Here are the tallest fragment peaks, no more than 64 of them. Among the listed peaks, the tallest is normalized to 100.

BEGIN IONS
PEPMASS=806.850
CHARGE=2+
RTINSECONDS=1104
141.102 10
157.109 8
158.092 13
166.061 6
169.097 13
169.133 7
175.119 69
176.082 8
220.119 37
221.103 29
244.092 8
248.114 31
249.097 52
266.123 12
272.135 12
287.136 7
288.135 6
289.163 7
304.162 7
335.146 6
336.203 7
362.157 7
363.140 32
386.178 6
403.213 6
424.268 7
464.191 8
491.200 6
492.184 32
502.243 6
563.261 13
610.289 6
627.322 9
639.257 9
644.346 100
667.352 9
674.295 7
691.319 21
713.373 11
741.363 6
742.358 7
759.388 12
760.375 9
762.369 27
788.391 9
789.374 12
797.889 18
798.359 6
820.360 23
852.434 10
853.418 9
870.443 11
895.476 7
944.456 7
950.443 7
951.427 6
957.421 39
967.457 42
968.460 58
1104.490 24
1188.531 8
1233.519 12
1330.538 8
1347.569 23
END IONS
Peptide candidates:
1) QHNEFHEQC[Carbamidomethyl]VER, very high
Modifications: carbamidomethylation on C9
Elemental formula: C66H97N23O23S
Monoisotopic mass: 1611.6848 Da
Intensity explained: 44%
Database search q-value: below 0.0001
Source protein: NADPH-dependent 7-cyano-7-deazaguanine reductase (queF, B4F2E4)
Residues: 223-234
Protein's organism: Proteus mirabilis
Neutral mass: 1611.685 Da
What each peak is:
- y1, 175.119
- y2, 304.162
- y4, 563.261
- y5, 691.319
- y6, 820.360
- y7, 957.421
- y8, 1104.490
- y9, 1233.519
- y10, 1347.569
- y10^2, 674.295
- b2, 266.123
- y1-18, 157.109
- y1-17, 158.092
- y2-17, 287.136
- y10-17, 1330.538
- b2-18, 248.114
- b2-17, 249.097
- b3-18, 362.157
- b3-17, 363.140
- b4-18, 491.200
- b4-17, 492.184
- b5-17, 639.257
- internal-NE, 244.092
Probable co-eluting peptide: APVRNEANNGLANNR [z=2] - b2 169.097, y2 289.163, b4 424.268, y6 644.346, b6 667.352, b8 852.434

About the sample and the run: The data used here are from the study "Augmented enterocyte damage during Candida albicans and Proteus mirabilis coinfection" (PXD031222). Species in the dataset: Candida albicans and Proteus mirabilis HI4320. Sample details: strain: HI4320; medium: KBM cell culture medium; treatment: none (unconditioned medium); time: 5 h. The protease here was trypsin. The mass spectrometer was Q Exactive HF.